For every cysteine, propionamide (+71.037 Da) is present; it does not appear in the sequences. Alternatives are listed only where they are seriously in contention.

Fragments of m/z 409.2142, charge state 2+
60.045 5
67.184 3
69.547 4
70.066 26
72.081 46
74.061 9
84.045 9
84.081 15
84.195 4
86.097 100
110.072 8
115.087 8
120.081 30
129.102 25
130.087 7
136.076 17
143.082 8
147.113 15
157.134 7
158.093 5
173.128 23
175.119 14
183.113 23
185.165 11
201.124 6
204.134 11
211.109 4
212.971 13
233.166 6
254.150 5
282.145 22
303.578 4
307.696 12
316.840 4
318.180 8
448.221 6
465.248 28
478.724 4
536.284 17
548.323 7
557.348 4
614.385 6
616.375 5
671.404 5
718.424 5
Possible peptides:
1. [Gln->pyro-Glu]-QVAAFNGK - 99%
Modified residues: cyclisation to pyroglutamate on the N-terminus
Molecular formula: C37H56N10O11
Monoisotopic mass: 816.4130 Da
Error: +1.0 ppm
Cleavages seen: 6 of 7
Measured neutral mass: 816.414 Da
Order not fixed by the main ion series: Q1-V2
Fragment ions:
72.081 imm. V
84.045 a1
84.081 imm. K-NH3
120.081 imm. F
129.102 y1-H2O
130.087 y1-NH3
147.113 y1
183.113 a2
204.134 y2
211.109 b2
254.150 a3
282.145 b3
318.180 y3
448.221 y4-NH3
465.248 y4
536.284 y5

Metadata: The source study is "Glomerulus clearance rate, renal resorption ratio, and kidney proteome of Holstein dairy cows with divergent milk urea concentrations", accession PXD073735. Sampled organism(s): Bos taurus. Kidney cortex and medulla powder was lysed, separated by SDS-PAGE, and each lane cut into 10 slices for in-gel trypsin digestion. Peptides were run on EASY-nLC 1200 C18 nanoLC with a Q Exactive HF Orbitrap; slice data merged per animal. Conditions of this sample: strain: German Holstein; material: kidney cortex and medulla; medium: total mixed ration, 15% crude protein. Peptides were generated by digestion with trypsin. Acquired on Q Exactive HF.